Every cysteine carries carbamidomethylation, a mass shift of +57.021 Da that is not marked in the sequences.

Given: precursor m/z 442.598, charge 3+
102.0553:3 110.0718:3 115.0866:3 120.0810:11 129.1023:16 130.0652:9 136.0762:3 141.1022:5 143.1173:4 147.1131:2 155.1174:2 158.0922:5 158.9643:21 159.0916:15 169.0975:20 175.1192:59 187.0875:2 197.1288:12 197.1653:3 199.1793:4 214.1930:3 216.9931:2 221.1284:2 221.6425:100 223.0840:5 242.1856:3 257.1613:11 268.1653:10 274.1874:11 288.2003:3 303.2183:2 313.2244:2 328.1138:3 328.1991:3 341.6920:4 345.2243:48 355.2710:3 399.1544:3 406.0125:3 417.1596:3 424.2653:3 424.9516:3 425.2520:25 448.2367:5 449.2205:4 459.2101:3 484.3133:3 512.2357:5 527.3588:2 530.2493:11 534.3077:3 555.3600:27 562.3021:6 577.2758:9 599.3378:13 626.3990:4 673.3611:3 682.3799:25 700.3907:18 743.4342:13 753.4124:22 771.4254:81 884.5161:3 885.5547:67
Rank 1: KLAQQMLAAVPR
Probability: 70%
Not ruled out: KLAQQMLAAPVR 15%
Two adjacent residues could be the other way round.
Observed mass: 1324.772 Da
Assignments, taking the likeliest candidate: y1-NH3 158.09, y1 175.12, a2 214.19, y4^2 221.64, b2 242.19, y5^2 257.16, internal AVP 268.17, b3 313.22, b6-H2O^2 341.69, y4-H2O 424.27, y4-NH3 425.25, y11^2 599.34, y6 626.40, b6-H2O 682.38, b6 700.39

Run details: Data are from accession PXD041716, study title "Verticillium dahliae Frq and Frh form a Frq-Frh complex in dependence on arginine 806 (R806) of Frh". The sample was prepared from Verticillium dahliae JR2. The sample: strain: JR2; material: mycelium; medium: simulated xylem medium; time: 2 days; extract: GFP pull-down eluate. Enzymatic digestion was performed using trypsin. Measured on Q Exactive HF. Fragment m/z values are singly charged equivalents where a charge could be assigned, and as recorded otherwise.